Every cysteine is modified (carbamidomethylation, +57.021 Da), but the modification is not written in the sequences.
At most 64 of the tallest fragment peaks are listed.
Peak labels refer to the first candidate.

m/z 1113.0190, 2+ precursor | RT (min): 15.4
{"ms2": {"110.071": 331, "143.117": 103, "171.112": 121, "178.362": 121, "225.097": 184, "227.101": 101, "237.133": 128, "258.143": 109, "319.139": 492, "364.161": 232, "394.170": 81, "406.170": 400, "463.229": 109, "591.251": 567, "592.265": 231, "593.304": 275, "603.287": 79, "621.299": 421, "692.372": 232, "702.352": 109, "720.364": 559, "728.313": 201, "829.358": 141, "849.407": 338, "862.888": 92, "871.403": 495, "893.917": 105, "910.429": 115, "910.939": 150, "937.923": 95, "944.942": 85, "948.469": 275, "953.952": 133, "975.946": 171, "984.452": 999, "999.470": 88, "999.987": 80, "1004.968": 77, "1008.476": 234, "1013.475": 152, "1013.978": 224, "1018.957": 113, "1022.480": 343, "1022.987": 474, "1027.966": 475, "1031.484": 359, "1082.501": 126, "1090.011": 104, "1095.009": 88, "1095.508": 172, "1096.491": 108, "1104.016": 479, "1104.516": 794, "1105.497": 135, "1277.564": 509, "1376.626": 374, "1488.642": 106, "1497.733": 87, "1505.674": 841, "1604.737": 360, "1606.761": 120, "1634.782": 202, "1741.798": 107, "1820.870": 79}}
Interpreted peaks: {"319.139": "y2 +HY", "406.170": "y3 +S", "591.251": "y5 +GQ", "728.313": "y6 +H", "829.358": "y7 +T", "1277.564": "y10 +YER", "1376.626": "y11 +V", "1505.674": "y12 +E", "1604.737": "y13 +V", "1741.798": "y14 +H", "871.403": "y14²⁺", "984.452": "y16²⁺ +PE", "1027.966": "y17²⁺ +S", "171.112": "b2 +GL", "258.143": "b3 +S", "621.299": "b6 +PEH", "720.364": "b7 +V", "849.407": "b8 +E", "948.469": "b9 +V", "1497.733": "b13", "1634.782": "b14 +H", "910.429": "b16²⁺ +GQ", "953.952": "b17²⁺ +S", "1022.480": "b18²⁺ +H", "1096.491": "y9-H2O", "1488.642": "y12-NH3", "862.888": "y14-NH3²⁺", "975.946": "y16-NH3²⁺", "1018.957": "y17-H2O²⁺", "603.287": "b6-H2O", "702.352": "b7-H2O", "944.942": "b17-H2O²⁺", "1013.475": "b18-H2O²⁺", "1013.978": "b18-NH3²⁺", "143.117": "a2", "593.304": "a6", "692.372": "a7", "1104.016": "parent-H2O²⁺", "1104.516": "parent-NH3²⁺", "225.097": "int SH", "227.101": "int PE", "237.133": "int HV", "364.161": "int PEH", "463.229": "int PEHV", "110.071": "imm(H)", "1022.987": "b18²⁺ M+1"}
Top candidate: GLSPEHVEVYERTHGQSHY (very strong)
PTMs: none
Theoretical neutral mass: 2224.0297 Da
Mass error: -2.8 ppm
Cleavages seen: 13 of 18
Source protein: Protamine-2 (PRM2, P04554)
Protein's organism: Homo sapiens
Precursor neutral mass: 2224.023 Da
Specificity: one end was not made by the enzyme

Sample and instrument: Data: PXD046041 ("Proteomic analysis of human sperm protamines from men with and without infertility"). Sample organism: Homo sapiens. Sample details: material: sperm; extract: acid-extracted protamines, gel bands of protamine 1 and 2. Digestion protease: chymotrypsin. Note that the instrument was Orbitrap Fusion Lumos.